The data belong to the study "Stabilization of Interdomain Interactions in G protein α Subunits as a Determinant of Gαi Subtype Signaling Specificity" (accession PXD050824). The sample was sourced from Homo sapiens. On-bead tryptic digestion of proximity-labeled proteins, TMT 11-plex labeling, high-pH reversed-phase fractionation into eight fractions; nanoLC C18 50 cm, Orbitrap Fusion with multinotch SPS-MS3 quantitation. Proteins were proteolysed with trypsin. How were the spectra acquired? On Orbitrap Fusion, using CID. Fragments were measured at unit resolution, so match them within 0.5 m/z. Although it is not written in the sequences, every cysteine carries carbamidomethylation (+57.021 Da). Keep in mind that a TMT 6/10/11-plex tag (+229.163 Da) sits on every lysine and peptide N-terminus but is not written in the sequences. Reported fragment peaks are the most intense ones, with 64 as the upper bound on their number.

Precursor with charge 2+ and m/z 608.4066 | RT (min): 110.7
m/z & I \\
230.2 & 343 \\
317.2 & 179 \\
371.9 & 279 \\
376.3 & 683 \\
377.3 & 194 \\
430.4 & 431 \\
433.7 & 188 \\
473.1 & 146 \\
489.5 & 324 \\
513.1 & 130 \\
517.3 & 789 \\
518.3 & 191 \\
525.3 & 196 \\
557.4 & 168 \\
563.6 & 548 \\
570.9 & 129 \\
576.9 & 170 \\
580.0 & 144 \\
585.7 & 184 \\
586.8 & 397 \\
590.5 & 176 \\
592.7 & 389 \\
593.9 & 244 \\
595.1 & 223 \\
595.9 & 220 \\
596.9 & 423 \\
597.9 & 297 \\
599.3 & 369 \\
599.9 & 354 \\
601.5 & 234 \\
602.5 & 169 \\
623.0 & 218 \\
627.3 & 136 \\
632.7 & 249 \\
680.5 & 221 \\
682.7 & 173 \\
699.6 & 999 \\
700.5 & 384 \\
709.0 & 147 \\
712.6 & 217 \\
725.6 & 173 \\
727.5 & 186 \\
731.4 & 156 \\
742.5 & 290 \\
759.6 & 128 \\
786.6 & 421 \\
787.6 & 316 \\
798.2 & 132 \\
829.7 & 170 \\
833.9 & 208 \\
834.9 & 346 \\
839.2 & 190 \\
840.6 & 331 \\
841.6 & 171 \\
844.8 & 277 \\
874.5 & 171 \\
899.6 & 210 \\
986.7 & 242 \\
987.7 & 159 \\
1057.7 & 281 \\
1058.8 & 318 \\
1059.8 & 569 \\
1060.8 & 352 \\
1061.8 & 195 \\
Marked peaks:
376.3	y1
489.5	y2
602.5	y3
699.6	y4
786.6	y5
899.6	y6
317.2	b1
430.4	b2
517.3	b3
727.5	b5
840.6	b6
599.3	precursor-H2O 2+
377.3	y1 iso1
518.3	b3 iso1
700.5	y4 iso1
841.6	b6 iso1
Match: SLSPLIK
Conf.: very strong
PTMs: only the fixed ones
Mass error: -1.4 ppm
Cleavages seen: 6 of 6
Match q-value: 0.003
Protein match: HAUS augmin-like complex subunit 6 (HAUS6, Q7Z4H7)
Species: Homo sapiens
Measured neutral mass: 1214.799 Da
Order taken from the database: none